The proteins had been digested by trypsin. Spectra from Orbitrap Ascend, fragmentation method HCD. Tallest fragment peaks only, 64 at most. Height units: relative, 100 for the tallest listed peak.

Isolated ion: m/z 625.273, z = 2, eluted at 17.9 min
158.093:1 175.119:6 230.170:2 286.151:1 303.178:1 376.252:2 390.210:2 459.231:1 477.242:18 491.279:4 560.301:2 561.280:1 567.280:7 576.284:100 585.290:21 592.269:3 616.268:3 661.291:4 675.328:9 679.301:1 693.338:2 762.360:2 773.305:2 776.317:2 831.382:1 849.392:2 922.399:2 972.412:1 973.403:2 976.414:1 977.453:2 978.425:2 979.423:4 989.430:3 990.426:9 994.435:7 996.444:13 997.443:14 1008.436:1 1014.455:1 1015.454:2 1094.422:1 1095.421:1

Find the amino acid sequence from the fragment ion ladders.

The precursor has m/z 625.273 and charge 2+, which gives a neutral mass of 1248.531 Da.

y series, C-terminal end first, starting from the mass of water plus a proton (19.018):
y1 175.119: +156.101 = R
y2 303.178: +128.059 = Q
y3 390.210: +87.032 = S
y4 477.242: +87.032 = S
y5 592.269: +115.027 = D
End of the y ladder to MH+: 657.27 = an unresolved gap

Take a proton (1.007) as the start and read the b series from the N-terminus:
b1 376.252: +375.245 = A with the terminal +304.21
b2 491.279: +115.027 = D
b 773.305: +282.026 = an unresolved gap

Joining the ladders at b 491.279 and y 592.269: 167.00 = S(+79.97)

Matched to (+304.21)-ADS(+79.97)DSSQR, 1248.531 Da calc.

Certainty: almost certain
Ions assigned:
  158.09 y1-NH3
  175.12 y1
  286.15 y2-NH3
  303.18 y2
  376.25 b1
  390.21 y3
  459.23 y4-H2O
  477.24 y4
  491.28 b2
  560.30 b3-H3PO4
  576.28 prec-H3PO4²⁺
  592.27 y5
  616.27 prec-H2O²⁺
  661.29 y6-H3PO4
  675.33 b4-H3PO4
  762.36 b5-H3PO4
  773.31 b4
  776.32 y7-H3PO4
  849.39 b6-H3PO4
  977.45 b7-H3PO4